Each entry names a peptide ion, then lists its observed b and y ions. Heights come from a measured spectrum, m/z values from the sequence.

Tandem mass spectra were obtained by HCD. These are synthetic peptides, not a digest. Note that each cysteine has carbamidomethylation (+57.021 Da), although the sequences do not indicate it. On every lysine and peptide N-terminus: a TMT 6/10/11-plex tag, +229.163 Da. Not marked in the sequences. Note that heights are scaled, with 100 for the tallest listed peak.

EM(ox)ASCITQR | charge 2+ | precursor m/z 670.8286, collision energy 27
175.119 [100] <y1>
303.178 [13] <y2>
359.213 [94] <b1>
404.225 [15] <y3>
506.248 [26] <b2>
577.285 [22] <b3>
664.317 [24] <b4>
764.372 [17] <y6>
824.348 [24] <b5>
835.409 [46] <y7>
937.432 [87] <b6>
982.444 [43] <y8>
1038.480 [44] <b7>
1166.538 [56] <b8>

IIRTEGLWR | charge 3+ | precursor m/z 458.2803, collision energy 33
175.119 [92] <y1>
237.645 [2] <y3 2+>
306.723 [40] <b3 2+>
343.254 [55] <b1>
357.247 [4] <b4 2+>
361.198 [32] <y2>
381.201 [3] <y6 2+>
421.768 [35] <b5 2+>
450.279 [38] <b6 2+>
456.338 [40] <b2>
459.251 [4] <y7 2+>
474.282 [14] <y3>
506.821 [98] <b7 2+>
515.793 [25] <y8 2+>
531.304 [100] <y4>
599.861 [64] <b8 2+>
660.346 [31] <y5>
761.394 [31] <y6>
899.551 [3] <b6>
1012.635 [6] <b7>

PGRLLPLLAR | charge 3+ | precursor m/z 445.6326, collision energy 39
175.119 [96] <y1>
246.156 [9] <y2>
270.676 [71] <b3 2+>
285.192 [23] <y5 2+>
327.223 [15] <b1>
359.240 [23] <y3>
383.760 [42] <b5 2+>
432.287 [28] <b6 2+>
472.324 [22] <y4>
476.327 [1] <y8 2+>
488.829 [71] <b7 2+>
504.837 [2] <y9 2+>
540.346 [2] <b3>
545.371 [34] <b8 2+>
569.377 [100] <y5>
580.889 [25] <b9 2+>
653.430 [2] <b4>
682.461 [13] <y6>
766.514 [1] <b5>
795.545 [13] <y7>
976.651 [6] <b7>

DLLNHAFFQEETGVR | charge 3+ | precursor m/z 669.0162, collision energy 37
175.119 [18] <y1>
274.187 [1] <y2>
331.209 [5] <y3>
345.197 [13] <b1>
411.737 [100] <b5 2+>
432.257 [17] <y4>
447.256 [47] <b6 2+>
458.281 [21] <b2>
520.790 [10] <b7 2+>
561.299 [10] <y5>
571.365 [25] <b3>
594.324 [2] <b8 2+>
660.820 [1] <y11 2+>
685.408 [92] <b4>
690.342 [11] <y6>
818.400 [12] <y7>
822.467 [3] <b5>
893.504 [1] <b6>
965.469 [22] <y8>
1112.537 [30] <y9>
1183.574 [13] <y10>